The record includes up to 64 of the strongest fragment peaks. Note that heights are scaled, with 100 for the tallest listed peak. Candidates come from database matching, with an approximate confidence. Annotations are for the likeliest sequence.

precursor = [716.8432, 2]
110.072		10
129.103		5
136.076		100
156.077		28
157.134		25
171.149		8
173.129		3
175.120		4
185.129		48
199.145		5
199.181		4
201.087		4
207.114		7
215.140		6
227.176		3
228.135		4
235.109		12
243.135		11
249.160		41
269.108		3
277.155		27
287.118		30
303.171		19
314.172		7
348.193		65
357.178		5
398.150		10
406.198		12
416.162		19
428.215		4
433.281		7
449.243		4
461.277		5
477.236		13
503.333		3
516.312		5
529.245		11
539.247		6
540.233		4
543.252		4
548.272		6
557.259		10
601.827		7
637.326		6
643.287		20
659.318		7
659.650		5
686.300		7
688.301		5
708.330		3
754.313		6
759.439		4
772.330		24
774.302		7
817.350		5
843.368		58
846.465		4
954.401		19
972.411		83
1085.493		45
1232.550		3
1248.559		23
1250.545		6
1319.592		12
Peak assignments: 156.077: y1 +H, 287.118: y2 +M, 416.162: y3 +E, 529.245: y4 +L, 643.287: y5 +N, 772.330: y6 +E, 843.368: y7 +A, 972.411: y8 +E, 1085.493: y9 +L, 543.252: y9^2, 1248.559: y10 +Y, 1319.592: y11 +A, 185.129: b2 +IA, 348.193: b3 +Y, 461.277: b4 +L, 269.108: y2-18, 398.150: y3-18, 754.313: y6-18, 954.401: y8-18, 157.134: a2, 433.281: a4, 708.330: parent-17^2, 201.087: EA internal, 207.114: AY-28 internal, 215.140: LE-28 internal, 228.135: NL internal, 235.109: AY internal, 243.135: LE internal, 249.160: YL-28 internal, 277.155: YL internal, 314.172: LEA internal, 357.178: ENL internal, 406.198: YLE internal, 428.215: AENL internal, 477.236: AYLE internal, 110.072: immonium H, 136.076: immonium Y
Top candidate: IAYLEAENLEMH, 0.99
Modified residues: none; Bond coverage: 11 of 11; Order taken from the database: none

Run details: Organism of origin: Homo sapiens. Peptide fragmentation: HCD.